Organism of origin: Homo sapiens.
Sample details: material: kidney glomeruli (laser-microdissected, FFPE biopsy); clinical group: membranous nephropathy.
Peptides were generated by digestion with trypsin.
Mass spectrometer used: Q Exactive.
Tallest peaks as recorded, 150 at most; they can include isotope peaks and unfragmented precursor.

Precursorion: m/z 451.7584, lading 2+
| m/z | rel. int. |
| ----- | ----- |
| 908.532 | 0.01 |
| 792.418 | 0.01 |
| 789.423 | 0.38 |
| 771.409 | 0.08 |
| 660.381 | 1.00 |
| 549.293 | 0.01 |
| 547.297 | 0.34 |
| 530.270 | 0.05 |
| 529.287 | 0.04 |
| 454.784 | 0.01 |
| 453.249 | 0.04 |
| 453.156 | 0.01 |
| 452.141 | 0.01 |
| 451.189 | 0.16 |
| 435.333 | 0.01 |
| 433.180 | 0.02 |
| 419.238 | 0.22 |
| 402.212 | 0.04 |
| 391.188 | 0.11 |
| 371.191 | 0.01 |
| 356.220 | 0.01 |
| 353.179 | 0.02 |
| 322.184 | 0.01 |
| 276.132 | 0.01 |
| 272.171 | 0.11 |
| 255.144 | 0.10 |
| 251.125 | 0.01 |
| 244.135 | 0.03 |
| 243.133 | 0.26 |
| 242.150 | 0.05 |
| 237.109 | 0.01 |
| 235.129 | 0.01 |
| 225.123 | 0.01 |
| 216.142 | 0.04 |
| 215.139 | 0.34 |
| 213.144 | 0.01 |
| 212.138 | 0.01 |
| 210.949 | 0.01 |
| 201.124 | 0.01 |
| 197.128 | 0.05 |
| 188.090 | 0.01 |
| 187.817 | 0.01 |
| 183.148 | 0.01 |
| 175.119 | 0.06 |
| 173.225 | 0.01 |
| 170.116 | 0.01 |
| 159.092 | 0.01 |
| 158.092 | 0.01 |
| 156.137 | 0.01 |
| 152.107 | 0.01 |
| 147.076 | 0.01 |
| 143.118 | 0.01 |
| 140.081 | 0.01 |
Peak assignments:
y5	660.381
y6	789.423
y4	547.297
a2	215.139
b2	243.133
y3	419.238
y2	272.171
y2-NH3	255.144
y6-H2O	771.409
y1	175.119
y4-NH3	530.270
internal LQ	242.150
y3-NH3	402.212
a2 iso1	216.142
y4-H2O	529.287
b2 iso1	244.135
internal ELQ-H2O	353.179
b2-H2O	225.123
b3	356.220
y1-NH3	158.092
y5-NH3 2+	322.184
internal ELQ	371.191
internal QF	276.132
Leading candidate: LELQFPR (confidence 0.99)
Error: +0.1 ppm; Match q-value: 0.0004; Protein: Nestin (NES, P48681); Residues: 331-337; Species: Homo sapiens; Observed mass: 901.502 Da; Residues whose order the peaks leave open: none